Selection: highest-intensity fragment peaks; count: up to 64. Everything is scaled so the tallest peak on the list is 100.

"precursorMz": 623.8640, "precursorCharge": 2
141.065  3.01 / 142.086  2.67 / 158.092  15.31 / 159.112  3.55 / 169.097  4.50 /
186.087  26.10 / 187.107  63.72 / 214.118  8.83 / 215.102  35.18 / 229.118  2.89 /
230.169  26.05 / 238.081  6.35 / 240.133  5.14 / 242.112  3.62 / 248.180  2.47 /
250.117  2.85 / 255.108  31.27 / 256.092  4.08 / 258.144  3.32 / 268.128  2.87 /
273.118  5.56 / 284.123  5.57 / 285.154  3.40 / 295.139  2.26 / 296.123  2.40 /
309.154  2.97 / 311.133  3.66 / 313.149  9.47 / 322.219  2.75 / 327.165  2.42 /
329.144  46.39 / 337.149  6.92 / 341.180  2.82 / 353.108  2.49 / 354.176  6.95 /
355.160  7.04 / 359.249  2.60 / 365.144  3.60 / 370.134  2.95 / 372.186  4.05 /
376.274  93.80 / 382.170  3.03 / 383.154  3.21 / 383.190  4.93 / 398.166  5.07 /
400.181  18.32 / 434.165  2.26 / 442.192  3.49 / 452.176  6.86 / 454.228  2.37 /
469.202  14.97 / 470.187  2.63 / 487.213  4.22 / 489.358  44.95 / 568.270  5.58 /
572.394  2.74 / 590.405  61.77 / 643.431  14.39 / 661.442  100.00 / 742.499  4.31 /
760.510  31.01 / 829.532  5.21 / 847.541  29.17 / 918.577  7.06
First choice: DVNASVATIK[+229.1629]
Reliability: high, 99%
Mods: a TMT 6/10/11-plex tag on K10
Formula: C51[13C]4H96N13[15N]O18
Intensity explained: 85%
Bonds covered: 8 of 9
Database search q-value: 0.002
Measured neutral mass: 1245.713 Da
Residues whose order the peaks leave open: D1-V2
Peak annotations: 661.442 (y4), 376.274 (y1), 187.107 (a2), 590.405 (y3), 329.144 (b3), 489.358 (y2), 215.102 (b2), 255.108 (internal-NAS-18), 760.510 (y5), 847.541 (y6), 186.087 (internal-NA), 230.169 (whole tag), 400.181 (b4), 158.092 (internal-NA-28), 469.202 (b5-18), 643.431 (y4-18), 214.118 (internal-VN), 918.577 (y7), 568.270 (b6-18), 273.118 (internal-NAS), 829.532 (y6-18), 240.133 (internal-ASV-18), 742.499 (y5-18), 487.213 (b5), 372.186 (a4), 311.133 (b3-18), 285.154 (internal-VNA), 258.144 (internal-ASV), 383.154 (b4-17), 382.170 (b4-18), 572.394 (y3-18), 470.187 (b5-17), 359.249 (y1-17)

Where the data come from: The sample analysed here came from Chlamydomonas reinhardtii. Experimental condition: method: TMT 6-plex, Q Exactive Plus. enzyme=trypsin. Fragmentation technique: HCD.